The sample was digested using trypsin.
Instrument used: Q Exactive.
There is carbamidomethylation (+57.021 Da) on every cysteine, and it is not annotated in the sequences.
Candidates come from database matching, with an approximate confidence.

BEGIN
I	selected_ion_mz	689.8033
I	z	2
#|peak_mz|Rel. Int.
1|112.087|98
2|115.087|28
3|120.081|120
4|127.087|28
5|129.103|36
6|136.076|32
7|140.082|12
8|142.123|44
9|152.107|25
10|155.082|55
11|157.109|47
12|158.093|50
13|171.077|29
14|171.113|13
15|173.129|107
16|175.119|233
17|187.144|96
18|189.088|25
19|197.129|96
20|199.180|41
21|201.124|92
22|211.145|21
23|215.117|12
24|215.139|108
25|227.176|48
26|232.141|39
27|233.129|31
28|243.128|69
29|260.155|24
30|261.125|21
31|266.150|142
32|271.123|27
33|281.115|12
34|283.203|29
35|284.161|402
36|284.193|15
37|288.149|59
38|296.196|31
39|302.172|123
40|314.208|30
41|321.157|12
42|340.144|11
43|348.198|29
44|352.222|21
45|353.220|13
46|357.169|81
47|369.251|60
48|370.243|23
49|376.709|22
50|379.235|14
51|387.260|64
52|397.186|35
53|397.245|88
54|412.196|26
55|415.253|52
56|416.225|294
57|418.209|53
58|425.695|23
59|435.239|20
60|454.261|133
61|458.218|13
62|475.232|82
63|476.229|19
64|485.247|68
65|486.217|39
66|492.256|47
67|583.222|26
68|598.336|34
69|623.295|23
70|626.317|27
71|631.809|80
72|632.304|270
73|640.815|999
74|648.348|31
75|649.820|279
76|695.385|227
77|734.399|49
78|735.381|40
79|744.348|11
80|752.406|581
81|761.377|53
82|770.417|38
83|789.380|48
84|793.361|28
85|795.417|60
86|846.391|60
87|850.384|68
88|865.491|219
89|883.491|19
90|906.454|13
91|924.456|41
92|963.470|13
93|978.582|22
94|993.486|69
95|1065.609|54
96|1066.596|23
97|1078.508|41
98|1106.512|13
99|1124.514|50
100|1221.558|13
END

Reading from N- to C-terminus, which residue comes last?
Residue: arginine (R).

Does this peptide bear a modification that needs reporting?
Yes, the peptide is modified: phosphorylation on S3.

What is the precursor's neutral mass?
Multiplying (m/z − 1.00728) by 2 gives a neutral mass of 1377.592 Da.

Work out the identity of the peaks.
112.087 immonium R-NH3, 120.081 immonium F, 136.076 immonium Y, 157.109 y1-H2O, 158.093 y1-NH3, 175.119 y1, 260.155 a2, 271.123 b2-NH3, 288.149 b2, 321.157 y2-NH3, 357.169 b3-H3PO4, 418.209 y3-NH3, 435.239 y3, 475.232 y4-NH3, 486.217 b4-H3PO4, 492.256 y4, 640.815 precursor-H3PO4²⁺, 648.348 y6, 789.380 b7-H3PO4, 795.417 y7, 846.391 b8-H3PO4, 906.454 y8-H2O, 924.456 y8, 993.486 y9-H3PO4, 1106.512 b10-H3PO4, 1124.514 y10-H3PO4

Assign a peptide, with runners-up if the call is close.
RMS[Phospho]EFGVGPYR, probability 0.99

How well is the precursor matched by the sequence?
The calculated m/z equals 689.8023; accordingly, the error equals +1.4 ppm.